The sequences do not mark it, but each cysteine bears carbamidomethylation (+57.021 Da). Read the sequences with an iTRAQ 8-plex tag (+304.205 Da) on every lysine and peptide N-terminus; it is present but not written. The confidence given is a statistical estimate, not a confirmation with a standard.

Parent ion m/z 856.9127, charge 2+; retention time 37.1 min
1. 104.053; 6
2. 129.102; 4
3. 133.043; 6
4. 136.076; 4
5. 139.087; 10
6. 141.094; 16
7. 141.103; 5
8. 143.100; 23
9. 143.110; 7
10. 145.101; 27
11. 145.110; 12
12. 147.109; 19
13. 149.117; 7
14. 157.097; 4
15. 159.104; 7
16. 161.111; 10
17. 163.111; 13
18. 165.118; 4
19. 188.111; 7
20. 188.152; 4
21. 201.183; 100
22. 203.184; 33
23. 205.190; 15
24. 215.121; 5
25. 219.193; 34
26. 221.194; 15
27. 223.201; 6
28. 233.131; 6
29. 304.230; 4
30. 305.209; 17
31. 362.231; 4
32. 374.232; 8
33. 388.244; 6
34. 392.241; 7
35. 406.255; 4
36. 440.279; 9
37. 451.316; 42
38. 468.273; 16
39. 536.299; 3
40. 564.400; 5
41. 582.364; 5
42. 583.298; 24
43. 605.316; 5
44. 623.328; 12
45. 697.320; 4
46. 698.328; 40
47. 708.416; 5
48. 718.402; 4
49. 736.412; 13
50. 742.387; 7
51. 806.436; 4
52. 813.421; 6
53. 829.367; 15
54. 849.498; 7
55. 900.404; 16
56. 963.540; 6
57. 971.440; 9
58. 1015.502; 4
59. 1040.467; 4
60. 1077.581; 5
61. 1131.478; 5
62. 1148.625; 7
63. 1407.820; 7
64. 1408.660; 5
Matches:
  YDDMAACMK	99%
PTMs: only the fixed ones
Formula: C58[13C]14H117N17[15N]2O22S3
Theoretical neutral mass: 1711.8193 Da
Precursor mass error: -4.9 ppm
Cleavages seen: 8 of 8
Protein match: 14-3-3 protein zeta/delta (YWHAZ, P63104)
Ions assigned: imm M (104.053), imm C(cam) (133.043), imm Y (136.076), whole tag (305.209), a1+ (440.279), y1+ (451.316), b1+ (468.273), b2+ (583.298), b3+ (698.328), y3+ (742.387), y4+ (813.421), b4+ (829.367), b5+ (900.404), b6+ (971.440), y6+ (1015.502), b7+ (1131.478)
Apparently also in the isolation window: SSGSLLNNAIK/2 at m/z 856.51, with b3+ (536.299), y2+ (564.400), b4+ (623.328), b5+ (736.412), b6+ (849.498), b7+ (963.540), b8+ (1077.581)

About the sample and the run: The biological material was derived from Homo sapiens. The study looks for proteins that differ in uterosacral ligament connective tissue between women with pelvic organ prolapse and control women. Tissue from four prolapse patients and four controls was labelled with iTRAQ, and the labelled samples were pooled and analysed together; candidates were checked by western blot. The sample: material: uterosacral ligament connective tissue. The proteins underwent trypsin digestion. Instrument: Q Exactive.